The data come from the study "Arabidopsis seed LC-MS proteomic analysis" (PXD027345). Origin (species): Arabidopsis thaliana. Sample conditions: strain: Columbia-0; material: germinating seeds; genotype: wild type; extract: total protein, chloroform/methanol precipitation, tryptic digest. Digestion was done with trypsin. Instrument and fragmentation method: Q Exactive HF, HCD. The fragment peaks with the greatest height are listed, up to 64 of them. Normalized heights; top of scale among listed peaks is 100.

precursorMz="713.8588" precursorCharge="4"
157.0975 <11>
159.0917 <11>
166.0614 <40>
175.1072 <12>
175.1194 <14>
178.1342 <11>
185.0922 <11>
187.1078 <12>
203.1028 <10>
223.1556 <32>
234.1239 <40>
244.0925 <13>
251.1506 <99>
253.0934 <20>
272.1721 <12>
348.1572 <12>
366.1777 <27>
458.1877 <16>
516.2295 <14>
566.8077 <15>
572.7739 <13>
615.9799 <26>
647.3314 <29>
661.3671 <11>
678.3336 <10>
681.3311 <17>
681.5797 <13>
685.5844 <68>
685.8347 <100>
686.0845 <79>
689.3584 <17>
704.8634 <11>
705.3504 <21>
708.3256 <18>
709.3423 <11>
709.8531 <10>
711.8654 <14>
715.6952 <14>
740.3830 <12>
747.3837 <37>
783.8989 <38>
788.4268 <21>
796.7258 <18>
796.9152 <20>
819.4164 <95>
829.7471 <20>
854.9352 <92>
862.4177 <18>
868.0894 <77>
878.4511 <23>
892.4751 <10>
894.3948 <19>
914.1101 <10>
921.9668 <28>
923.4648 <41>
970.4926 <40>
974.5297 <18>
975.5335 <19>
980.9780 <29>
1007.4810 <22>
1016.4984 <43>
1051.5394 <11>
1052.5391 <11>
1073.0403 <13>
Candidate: LHDVNELADHAASAFETVRDINTASR (99%)
Calculated mass: 2851.3849 Da | Precursor error: +7.4 ppm | Matched intensity: 64% | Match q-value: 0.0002 | Observed mass: 2851.406 Da | Order taken from the database: N5-E6, F15-E16, T17-D20, I21-S25
Peak labels:
- 685.8347: y_25++++ isotope
- 251.1506: b_2
- 819.4164: y_15++
- 854.9352: y_16++
- 686.0845: y_25++++ 2nd isotope
- 868.0894: y_24+++
- 685.5844: y_25++++
- 1016.4984: y_19++
- 923.4648: y_17++
- 783.8989: y_14++
- 223.1556: a_2
- 980.9780: y_18++
- 366.1777: b_3
- 615.9799: y_17+++
- 1007.4810: b_9
- 829.7471: y_23+++
- 253.0934: internal-HD
- 796.7258: y_22+++
- 708.3256: b_6
- 458.1877: internal-DVNE
- 566.8077: y_10++
- 175.1194: y_1
- 715.6952: y_20+++
- 244.0925: internal-NE
- 572.7739: b_10++
- 1073.0403: y_20++
- 740.3830: y_13++
- 348.1572: internal-AFE
- 661.3671: y_6
- 704.8634: y_12++